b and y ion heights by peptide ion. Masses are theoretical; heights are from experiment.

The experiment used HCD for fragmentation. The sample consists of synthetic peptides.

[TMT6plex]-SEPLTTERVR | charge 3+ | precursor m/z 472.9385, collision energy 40
175.119 49% y1
215.648 7% y3++
274.187 7% y2
280.169 2% y4++
317.202 14% b1
330.693 2% y5++
381.217 4% y6++
430.288 3% y3
437.759 2% y7++
446.245 100% b2
486.285 25% y8++
543.298 19% b3
550.807 3% y9++
559.331 3% y4
572.314 6% b8++
621.848 3% b9++
656.382 12% b4
660.379 5% y5
757.429 2% b5
761.426 7% y6
858.477 4% b6
874.510 3% y7
971.563 4% y8
987.520 1% b7

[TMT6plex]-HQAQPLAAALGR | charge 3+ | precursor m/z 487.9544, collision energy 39
175.119 25% y1
184.118 10% b1++
232.140 8% y2
248.147 74% b2++
283.666 34% b3++
345.224 8% y3
347.695 26% b4++
367.229 100% b1
416.262 18% y4
487.299 38% y5
495.288 66% b2
548.317 1% y11++
558.336 70% y6
566.325 58% b3
671.420 27% y7
694.383 33% b4
768.473 58% y8

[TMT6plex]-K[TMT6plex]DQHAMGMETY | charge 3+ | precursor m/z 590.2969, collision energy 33
182.081 58% y1
283.129 43% y2
294.218 2% b1++
351.731 19% b2++
415.760 7% b3++
484.290 41% b4++
519.808 54% b5++
585.329 43% b6++
587.428 1% b1
613.839 100% b7++
679.360 51% b8++
702.455 9% b2
743.881 70% b9++
794.405 10% b10++
830.514 2% b3
967.573 1% b4

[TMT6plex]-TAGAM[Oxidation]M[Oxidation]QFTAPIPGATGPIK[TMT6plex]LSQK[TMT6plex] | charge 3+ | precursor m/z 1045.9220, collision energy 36
331.218 5% b1
376.276 10% y1
402.255 8% b2
459.276 3% b3
504.334 2% y2
530.314 10% b4
531.358 3% y5++
591.366 8% y3
636.426 7% y7++
664.937 12% y8++
677.349 12% b5
704.450 9% y4
715.461 9% y9++
750.979 4% y10++
779.490 1% y11++
824.384 7% b6
828.016 100% y12++
884.558 1% y13++
933.085 21% y14++
952.443 4% b7
968.603 6% y15++
1061.708 8% y5
1099.511 6% b8
1200.559 4% b9
1328.867 10% y8
1429.914 7% y9
1481.733 4% b12
1500.951 5% y10
1557.973 4% y11
1655.026 31% y12
1865.162 4% y14

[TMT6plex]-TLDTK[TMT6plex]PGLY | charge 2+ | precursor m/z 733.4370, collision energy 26
295.165 2% y2
331.218 18% b1
444.302 11% b2
449.239 20% y4
509.321 89% b5++
557.847 5% b6++
559.329 90% b3
586.358 21% b7++
642.900 100% b8++
660.377 9% b4
806.497 10% y5
907.545 90% y6
1017.634 22% b5
1022.572 15% y7
1135.656 17% y8

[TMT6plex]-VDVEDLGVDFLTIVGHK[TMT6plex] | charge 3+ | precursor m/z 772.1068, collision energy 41
257.171 19% y2++
285.682 14% y3++
329.239 9% b1
335.216 9% y4++
376.276 65% y1
391.758 2% y5++
442.282 2% y6++
444.266 29% b2
513.335 31% y2
543.334 18% b3
570.356 72% y3
572.358 2% y8++
669.424 47% y4
672.377 21% b4
782.509 14% y5
787.404 100% b5
883.556 18% y6
900.488 30% b6
957.509 66% b7
996.640 4% y7
1056.578 13% b8
1143.709 2% y8
1171.604 57% b9
1258.736 1% y9
1318.673 8% b10
1431.757 1% b11

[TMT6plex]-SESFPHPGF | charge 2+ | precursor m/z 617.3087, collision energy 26
223.108 2% y2
320.160 67% y3
446.245 3% b2
457.219 2% y4
457.732 30% b6++
506.258 4% b7++
533.277 5% b3
534.769 15% b8++
554.272 4% y5
680.345 39% b4
777.398 7% b5
788.373 1% y7
914.457 100% b6

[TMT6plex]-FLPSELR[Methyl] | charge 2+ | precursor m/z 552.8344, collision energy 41
189.135 87% y1
302.219 88% y2
377.239 100% b1
431.261 3% y3
490.323 80% b2
518.293 2% y4
587.375 2% b3
615.346 41% y5
674.407 17% b4
728.430 10% y6
803.450 29% b5

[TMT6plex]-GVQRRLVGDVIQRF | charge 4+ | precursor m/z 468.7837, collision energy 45
166.086 12% y1
276.178 16% b5+++
287.192 13% b1
313.873 2% b6+++
322.187 7% y2
335.714 5% b4++
346.896 1% b7+++
365.903 4% b8+++
386.260 14% b2
404.245 100% b9+++
413.764 4% b5++
437.268 5% b10+++
450.246 36% y3
470.306 1% b6++
474.963 2% b11+++
514.319 8% b3
517.649 1% b12+++
529.314 3% y13+++
548.351 7% b8++
563.330 26% y4
605.865 41% b9++
655.399 5% b10++
662.398 11% y5
670.420 3% b4
777.425 2% y6
793.468 2% y13++
834.447 3% y7

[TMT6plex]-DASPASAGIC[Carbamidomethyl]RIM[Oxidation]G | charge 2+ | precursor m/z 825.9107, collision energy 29
223.075 9% y2
336.159 4% y3
345.197 100% b1
416.234 44% b2
503.266 93% b3
652.291 5% y5
658.335 36% b11++
671.356 20% b5
714.877 18% b12++
758.388 24% b6
788.395 19% b13++
822.396 11% y7
829.425 19% b7
886.447 21% b8
893.433 6% y8
980.465 10% y9
999.531 25% b9
1148.555 34% y11
1159.562 5% b10
1235.587 14% y12
1306.624 21% y13

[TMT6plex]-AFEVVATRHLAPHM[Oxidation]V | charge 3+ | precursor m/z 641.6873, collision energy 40
265.122 12% y2
301.207 12% b1
402.181 8% y3
448.276 8% b2
499.233 6% y4
552.324 31% b8++
577.318 34% b3
620.854 65% b9++
676.387 21% b4
677.396 60% b10++
712.914 100% b11++
761.441 7% b12++
775.455 11% b5
829.970 4% b13++
846.492 8% b6
1103.641 4% b8

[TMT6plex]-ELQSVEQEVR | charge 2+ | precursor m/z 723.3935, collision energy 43
175.119 87% y1
274.187 100% y2
359.213 93% b1
403.230 7% y3
472.297 36% b2
531.289 30% y4
600.355 42% b3
660.331 5% y5
687.387 51% b4
759.400 6% y6
786.456 20% b5
846.432 13% y7
915.498 22% b6
974.490 8% y8
1043.557 8% b7
1087.574 16% y9
1172.600 5% b8